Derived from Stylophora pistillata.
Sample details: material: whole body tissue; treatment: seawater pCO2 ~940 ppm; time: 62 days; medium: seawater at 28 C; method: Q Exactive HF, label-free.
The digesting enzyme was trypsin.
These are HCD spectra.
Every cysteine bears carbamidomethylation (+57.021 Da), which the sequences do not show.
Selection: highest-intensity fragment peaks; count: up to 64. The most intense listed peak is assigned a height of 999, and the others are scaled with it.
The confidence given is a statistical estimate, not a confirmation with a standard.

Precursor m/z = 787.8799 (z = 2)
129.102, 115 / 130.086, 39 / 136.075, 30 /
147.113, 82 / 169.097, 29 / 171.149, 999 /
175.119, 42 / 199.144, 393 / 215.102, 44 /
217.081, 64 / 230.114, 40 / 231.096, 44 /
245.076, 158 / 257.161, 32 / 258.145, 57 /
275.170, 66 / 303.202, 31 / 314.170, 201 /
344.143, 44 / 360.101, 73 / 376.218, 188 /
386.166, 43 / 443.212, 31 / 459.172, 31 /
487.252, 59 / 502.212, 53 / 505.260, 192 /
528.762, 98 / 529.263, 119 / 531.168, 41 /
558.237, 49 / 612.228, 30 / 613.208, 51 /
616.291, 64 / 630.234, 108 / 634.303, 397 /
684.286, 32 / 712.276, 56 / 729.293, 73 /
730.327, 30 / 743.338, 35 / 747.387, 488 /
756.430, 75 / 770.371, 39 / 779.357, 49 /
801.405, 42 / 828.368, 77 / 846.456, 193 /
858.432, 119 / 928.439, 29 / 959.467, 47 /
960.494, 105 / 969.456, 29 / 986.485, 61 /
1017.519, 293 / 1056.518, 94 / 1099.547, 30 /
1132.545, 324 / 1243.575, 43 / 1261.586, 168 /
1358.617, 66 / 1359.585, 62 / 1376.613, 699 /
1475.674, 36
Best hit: VVDEDGNVIEETQK
Posterior probability: 99%
Modifications: none; Molecular formula: C65H107N17O28; Calculated monoisotopic mass: 1573.7471 Da; Precursor mass error: -1.2 ppm; Share of listed intensity explained: 80%; Backbone bonds with an ion: 13 of 13; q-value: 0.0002; Neutral mass: 1573.745 Da; Residues whose order the peaks leave open: none
Annotated peaks: 129.102 (y1-H2O) | 130.086 (y1-NH3) | 147.113 (y1) | 171.149 (a2) | 199.144 (b2) | 215.102 (int VD) | 217.081 (int DE-CO) | 230.114 (int TQ) | 231.096 (int ET) | 245.076 (int DE) | 257.161 (y2-H2O) | 258.145 (y2-NH3) | 275.170 (y2) | 314.170 (b3) | 344.143 (int VDE) | 360.101 (int DED) | 376.218 (y3) | 386.166 (int DGNV) | 443.212 (b4) | 459.172 (int VDED) | 487.252 (y4-H2O) | 505.260 (y4) | 558.237 (b5) | 616.291 (y5-H2O) | 634.303 (y5) | 712.276 (b7-NH3) | 747.387 (y6) | 828.368 (b8) | 846.456 (y7) | 960.494 (y8) | 1017.519 (y9) | 1132.545 (y10) | 1243.575 (y11-H2O) | 1261.586 (y11) | 1359.585 (y12-NH3) | 1376.613 (y12) | 1475.674 (y13)